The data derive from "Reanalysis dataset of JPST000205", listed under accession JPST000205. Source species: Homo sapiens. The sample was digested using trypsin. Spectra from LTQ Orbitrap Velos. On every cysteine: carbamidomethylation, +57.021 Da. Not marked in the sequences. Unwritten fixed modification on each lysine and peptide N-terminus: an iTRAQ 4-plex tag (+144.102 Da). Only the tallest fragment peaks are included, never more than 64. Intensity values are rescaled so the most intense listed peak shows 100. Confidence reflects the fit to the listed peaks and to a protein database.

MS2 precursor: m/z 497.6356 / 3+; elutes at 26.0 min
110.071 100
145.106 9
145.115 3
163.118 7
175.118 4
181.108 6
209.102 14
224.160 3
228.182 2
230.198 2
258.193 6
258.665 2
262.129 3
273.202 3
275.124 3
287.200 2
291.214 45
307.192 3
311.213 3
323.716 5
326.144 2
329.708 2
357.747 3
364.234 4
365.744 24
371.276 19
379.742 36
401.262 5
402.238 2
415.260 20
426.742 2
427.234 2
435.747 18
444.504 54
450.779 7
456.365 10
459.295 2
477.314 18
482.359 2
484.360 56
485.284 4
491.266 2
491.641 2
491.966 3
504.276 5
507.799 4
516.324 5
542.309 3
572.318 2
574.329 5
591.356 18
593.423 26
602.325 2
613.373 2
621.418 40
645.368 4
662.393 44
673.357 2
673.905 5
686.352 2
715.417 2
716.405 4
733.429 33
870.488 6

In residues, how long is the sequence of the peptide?
Its length is 11 residues.

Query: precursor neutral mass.
Neutral mass: 1489.885 Da; formula: (m/z − 1.00728) × 3.

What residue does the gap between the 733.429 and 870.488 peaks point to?
The gap comes to 137.059. The residue that fits is histidine (H), residue mass 137.059.

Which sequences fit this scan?
ILLHHAANSVK
ID confidence: 99%

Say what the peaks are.
imm(H) 110.071
intact tag 145.106
int HA-CO 181.108
int HA 209.102
a1+ 230.198
b1+ 258.193
y1-H2O+ 273.202
int HH 275.124
y1+ 291.214
b4++ 311.213
int LLH 364.234
b2+ 371.276
b5++ 379.742
b6++ 415.260
y7-H2O++ 426.742
y7-NH3++ 427.234
y7++ 435.747
b7++ 450.779
a3+ 456.365
y3+ 477.314
b3+ 484.360
precursor-NH3+++ 491.966
y8++ 504.276
b8++ 507.799
b9-H2O++ 542.309
y4-NH3+ 574.329
y4+ 591.356
a4+ 593.423
b4+ 621.418
y5-NH3+ 645.368
y5+ 662.393
y6-H2O+ 715.417
y6-NH3+ 716.405
y6+ 733.429
y7+ 870.488

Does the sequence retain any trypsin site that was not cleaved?
Missed cleavages: none.

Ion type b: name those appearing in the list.
b1, b2, b3, b4, b5, b6, b7 and b8.

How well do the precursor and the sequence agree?
With a calculated m/z of 497.6397, the error comes to -8.2 ppm.